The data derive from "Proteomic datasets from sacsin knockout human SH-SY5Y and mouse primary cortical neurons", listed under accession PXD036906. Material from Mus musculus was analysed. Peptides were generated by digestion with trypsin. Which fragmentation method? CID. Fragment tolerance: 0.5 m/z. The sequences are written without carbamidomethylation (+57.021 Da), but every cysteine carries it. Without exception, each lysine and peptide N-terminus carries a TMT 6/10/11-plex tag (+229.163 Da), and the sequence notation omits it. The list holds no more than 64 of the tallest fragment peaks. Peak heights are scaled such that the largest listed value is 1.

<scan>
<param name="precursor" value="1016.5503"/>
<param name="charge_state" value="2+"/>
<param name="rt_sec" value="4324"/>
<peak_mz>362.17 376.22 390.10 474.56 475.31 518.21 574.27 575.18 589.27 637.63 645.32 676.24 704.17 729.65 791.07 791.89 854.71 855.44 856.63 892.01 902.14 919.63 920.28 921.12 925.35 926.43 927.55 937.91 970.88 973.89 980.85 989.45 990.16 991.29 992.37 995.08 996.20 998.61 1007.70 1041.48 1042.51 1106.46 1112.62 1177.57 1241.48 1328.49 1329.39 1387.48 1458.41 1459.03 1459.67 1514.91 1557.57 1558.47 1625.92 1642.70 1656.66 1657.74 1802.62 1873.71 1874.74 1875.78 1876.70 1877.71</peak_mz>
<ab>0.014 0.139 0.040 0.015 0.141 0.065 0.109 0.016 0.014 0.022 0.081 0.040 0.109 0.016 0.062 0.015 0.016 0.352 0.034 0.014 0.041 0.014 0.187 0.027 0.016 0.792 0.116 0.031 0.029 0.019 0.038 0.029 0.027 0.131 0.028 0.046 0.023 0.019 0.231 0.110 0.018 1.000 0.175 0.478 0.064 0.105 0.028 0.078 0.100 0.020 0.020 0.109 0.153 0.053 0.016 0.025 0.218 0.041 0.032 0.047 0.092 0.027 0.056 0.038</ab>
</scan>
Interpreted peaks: y1 = 376.22, y2 = 475.31, y3 = 574.27, y4 = 645.32, y6 = 855.44, y7 = 926.43, y8 = 1041.48, y9 = 1112.62, y10 = 1241.48, y11 = 1328.49, y12 = 1514.91, y13 = 1642.70, b1 = 390.10, b2 = 518.21, b3 = 704.17, b4 = 791.07, b5 = 920.28, b6 = 991.29, b7 = 1106.46, b8 = 1177.57, b10 = 1387.48, b11 = 1458.41, b12 = 1557.57, b13 = 1656.66, b5-H2O = 902.14, a3 = 676.24, precursor-H2O++ = 1007.70, y3 isotope = 575.18, b4 isotope = 791.89, y6 isotope = 856.63, b5 isotope = 921.12, y7 isotope = 927.55, b6 isotope = 992.37, y8 isotope = 1042.51, y11 isotope = 1329.39, b12 isotope = 1558.47, b13 isotope = 1657.74
Call: CQWSEADAPLAVVK
Assignment confidence: 99%
Mods: only the fixed ones | Formula: C85[13C]8H148N20[15N]2O26S | Calculated mass: 2031.0865 Da | Precursor error: -0.2 ppm | Measured neutral mass: 2031.086 Da